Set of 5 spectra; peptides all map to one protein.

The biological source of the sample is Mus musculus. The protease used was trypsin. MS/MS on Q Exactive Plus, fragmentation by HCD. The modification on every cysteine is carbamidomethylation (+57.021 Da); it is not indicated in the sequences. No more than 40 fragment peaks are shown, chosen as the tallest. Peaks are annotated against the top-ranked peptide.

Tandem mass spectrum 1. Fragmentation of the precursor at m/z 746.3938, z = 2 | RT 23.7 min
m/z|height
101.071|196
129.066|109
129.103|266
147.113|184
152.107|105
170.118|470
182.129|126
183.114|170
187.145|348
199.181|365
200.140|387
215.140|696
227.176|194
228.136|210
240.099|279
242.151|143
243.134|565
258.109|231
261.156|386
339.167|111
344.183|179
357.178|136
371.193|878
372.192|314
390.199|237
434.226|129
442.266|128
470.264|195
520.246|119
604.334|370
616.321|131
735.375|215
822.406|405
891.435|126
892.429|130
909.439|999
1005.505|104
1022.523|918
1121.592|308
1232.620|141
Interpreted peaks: 101.071 [imm(Q)], 129.103 [y1-H2O+], 147.113 [y1+], 200.140 [internal-QV-CO], 215.140 [a2+], 228.136 [internal-QV], 240.099 [internal-EQ-H2O], 243.134 [b2+], 258.109 [internal-EQ], 261.156 [y2+], 339.167 [internal-EQV-H2O], 344.183 [internal-K(+86.04)E], 357.178 [internal-EQV], 371.193 [b3+], 372.192 [y3-H2O+], 390.199 [y3+], 442.266 [a4+], 470.264 [b4+], 520.246 [internal-SSMK(+86.04)], 604.334 [y4+], 616.321 [b10++], 735.375 [y5+], 822.406 [y6+], 891.435 [y7-H2O+], 909.439 [y7+], 1005.505 [y8-NH3+], 1022.523 [y8+], 1121.592 [y9+], 1232.620 [y10-NH3+]
Leading candidate: LEQVLSSMK(+86.04)ENK (90%)

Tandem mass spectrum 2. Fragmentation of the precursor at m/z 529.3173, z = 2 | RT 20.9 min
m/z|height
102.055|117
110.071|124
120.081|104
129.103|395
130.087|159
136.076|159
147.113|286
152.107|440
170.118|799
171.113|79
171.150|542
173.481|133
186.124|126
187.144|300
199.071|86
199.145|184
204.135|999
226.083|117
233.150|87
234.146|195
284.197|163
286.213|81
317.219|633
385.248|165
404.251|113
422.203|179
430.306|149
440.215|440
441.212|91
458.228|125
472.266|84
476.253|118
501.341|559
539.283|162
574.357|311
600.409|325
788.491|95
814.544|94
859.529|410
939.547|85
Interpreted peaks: 102.055 [a1+], 129.103 [y1-H2O+], 130.087 [y1-NH3+], 147.113 [y1+], 171.113 [internal-VA], 186.124 [y2-H2O+], 204.135 [y2+], 226.083 [b2-H2O+], 284.197 [internal-VAI], 317.219 [y3+], 385.248 [internal-K(+86.04)VA], 430.306 [y4+], 440.215 [b3-H2O+], 458.228 [b3+], 501.341 [y5+], 539.283 [b4-H2O+], 600.409 [y6+], 814.544 [y7+]
Leading candidate: ENK(+86.04)VAIIGK (90%)

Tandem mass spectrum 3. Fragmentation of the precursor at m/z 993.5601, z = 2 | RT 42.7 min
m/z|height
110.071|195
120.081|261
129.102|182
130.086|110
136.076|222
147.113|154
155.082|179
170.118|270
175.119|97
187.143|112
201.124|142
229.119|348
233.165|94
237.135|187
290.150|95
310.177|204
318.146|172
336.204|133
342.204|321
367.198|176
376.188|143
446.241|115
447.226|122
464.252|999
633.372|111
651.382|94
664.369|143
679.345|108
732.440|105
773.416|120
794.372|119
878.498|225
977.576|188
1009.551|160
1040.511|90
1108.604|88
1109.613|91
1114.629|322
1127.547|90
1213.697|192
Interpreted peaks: 110.071 [imm(H)], 120.081 [imm(F)], 129.102 [y1-H2O+], 130.086 [y1-NH3+], 136.076 [imm(Y)], 147.113 [y1+], 155.082 [internal-PG], 201.124 [a2+], 229.119 [b2+], 237.135 [internal-VH], 310.177 [y2+], 318.146 [internal-PGY], 336.204 [internal-VVH], 342.204 [b3+], 367.198 [y3+], 376.188 [internal-DLF], 446.241 [y4-H2O+], 447.226 [y4-NH3+], 464.252 [y4+], 664.369 [y6+], 773.416 [b7+], 878.498 [y7+], 977.576 [y8+], 1009.551 [b9+], 1114.629 [y9+], 1213.697 [y10+]
Leading candidate: LDLFANVVHVK(+86.04)SLPGYK (90%)

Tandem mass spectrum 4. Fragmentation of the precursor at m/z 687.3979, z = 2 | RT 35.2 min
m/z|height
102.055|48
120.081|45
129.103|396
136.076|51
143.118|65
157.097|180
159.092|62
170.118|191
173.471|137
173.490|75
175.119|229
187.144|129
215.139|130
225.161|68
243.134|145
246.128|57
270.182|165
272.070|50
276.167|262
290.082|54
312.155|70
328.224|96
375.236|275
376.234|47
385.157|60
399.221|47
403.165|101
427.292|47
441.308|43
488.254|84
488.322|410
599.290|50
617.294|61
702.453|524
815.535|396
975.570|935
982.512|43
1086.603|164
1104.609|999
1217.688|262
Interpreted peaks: 102.055 [imm(E)], 129.103 [a2+], 157.097 [b2+], 175.119 [y1+], 215.139 [internal-IE-CO], 243.134 [internal-IE], 270.182 [b3+], 272.070 [internal-EC-H2O], 276.167 [y2+], 290.082 [internal-EC], 328.224 [internal-LK(+86.04)], 375.236 [y3+], 385.157 [internal-IEC-H2O], 399.221 [b4+], 403.165 [internal-IEC], 427.292 [internal-K(+86.04)IV], 441.308 [internal-LK(+86.04)I], 488.254 [internal-CLK(+86.04)], 488.322 [y4+], 617.294 [internal-ECLK(+86.04)], 702.453 [y5+], 815.535 [y6+], 975.570 [y7+], 1086.603 [y8-H2O+], 1104.609 [y8+], 1217.688 [y9+]
Leading candidate: GVIECLK(+86.04)IVTR (90%)

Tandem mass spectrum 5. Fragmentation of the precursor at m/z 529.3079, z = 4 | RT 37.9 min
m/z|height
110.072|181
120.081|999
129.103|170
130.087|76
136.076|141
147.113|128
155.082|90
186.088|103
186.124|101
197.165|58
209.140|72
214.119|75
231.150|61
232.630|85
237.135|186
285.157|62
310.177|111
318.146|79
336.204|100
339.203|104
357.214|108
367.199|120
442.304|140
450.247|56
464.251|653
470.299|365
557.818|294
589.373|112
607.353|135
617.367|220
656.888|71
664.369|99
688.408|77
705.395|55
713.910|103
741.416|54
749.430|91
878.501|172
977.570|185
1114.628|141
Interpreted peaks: 110.072 [imm(H)], 120.081 [imm(F)], 129.103 [y1-H2O+], 130.087 [y1-NH3+], 136.076 [imm(Y)], 147.113 [y1+], 155.082 [internal-PG], 186.088 [internal-AN], 186.124 [internal-NV-CO], 209.140 [internal-VH-CO], 214.119 [internal-NV], 232.630 [y4++], 237.135 [internal-VH], 285.157 [internal-ANV], 310.177 [y2+], 318.146 [internal-PGY], 336.204 [internal-VVH], 339.203 [b3-H2O+], 357.214 [b3+], 367.199 [y3+], 442.304 [a4+], 450.247 [internal-NVVH], 464.251 [y4+], 470.299 [b4+], 557.818 [y9++], 589.373 [a5+], 607.353 [y10++], 617.367 [b5+], 656.888 [y11++], 664.369 [y6+], 688.408 [b6+], 705.395 [y12-NH3++], 713.910 [y12++], 749.430 [y13++], 878.501 [y7+], 977.570 [y8+], 1114.628 [y9+]
Leading candidate: KLDLFANVVHVK(+86.04)SLPGYK (90%)

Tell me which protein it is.
Isocitrate dehydrogenase [NAD] subunit, mitochondrial (Idh3b, Q91VA7).

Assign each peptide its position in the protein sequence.
LEQVLSSMKENK (96-107), ENKVAIIGK (105-113), KLDLFANVVHVKSLPGYK (134-151), LDLFANVVHVKSLPGYK (135-151), GVIECLKIVTR (180-190).

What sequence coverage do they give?
Coverage 12% (47/384 residues).